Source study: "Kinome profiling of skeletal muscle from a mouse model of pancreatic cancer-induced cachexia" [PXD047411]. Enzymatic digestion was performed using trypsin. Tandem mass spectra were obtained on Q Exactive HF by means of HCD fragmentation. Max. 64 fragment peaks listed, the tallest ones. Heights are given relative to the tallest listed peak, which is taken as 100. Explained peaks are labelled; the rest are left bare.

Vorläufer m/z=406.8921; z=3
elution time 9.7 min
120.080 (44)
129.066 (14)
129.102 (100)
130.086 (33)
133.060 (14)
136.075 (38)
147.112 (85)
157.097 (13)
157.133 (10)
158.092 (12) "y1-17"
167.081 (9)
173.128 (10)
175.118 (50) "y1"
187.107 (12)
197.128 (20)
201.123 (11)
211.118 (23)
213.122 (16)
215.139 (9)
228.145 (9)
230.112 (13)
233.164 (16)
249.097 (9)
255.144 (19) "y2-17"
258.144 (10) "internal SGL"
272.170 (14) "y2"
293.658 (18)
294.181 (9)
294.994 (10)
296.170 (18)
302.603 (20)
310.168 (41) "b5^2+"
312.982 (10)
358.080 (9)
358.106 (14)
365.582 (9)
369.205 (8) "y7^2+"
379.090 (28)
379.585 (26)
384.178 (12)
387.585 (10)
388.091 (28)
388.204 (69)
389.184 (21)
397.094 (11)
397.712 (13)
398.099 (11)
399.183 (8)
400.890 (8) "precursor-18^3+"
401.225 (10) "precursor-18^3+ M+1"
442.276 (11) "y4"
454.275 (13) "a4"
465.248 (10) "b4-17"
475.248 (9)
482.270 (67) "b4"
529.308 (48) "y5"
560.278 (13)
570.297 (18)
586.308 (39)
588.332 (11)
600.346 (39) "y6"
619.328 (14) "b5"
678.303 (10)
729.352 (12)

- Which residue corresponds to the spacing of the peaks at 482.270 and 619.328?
  The distance between the peaks is 137.058, which fits the residue mass of histidine (H), 137.059.

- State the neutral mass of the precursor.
  In daltons, 1217.654, from (m/z − 1.00728) × 3.

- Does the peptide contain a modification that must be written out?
  The answer is no.

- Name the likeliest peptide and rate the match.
  RPVEHASGLPR (prob. 99%)

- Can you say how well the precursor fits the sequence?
  Computed m/z 406.8949, giving -6.9 ppm error.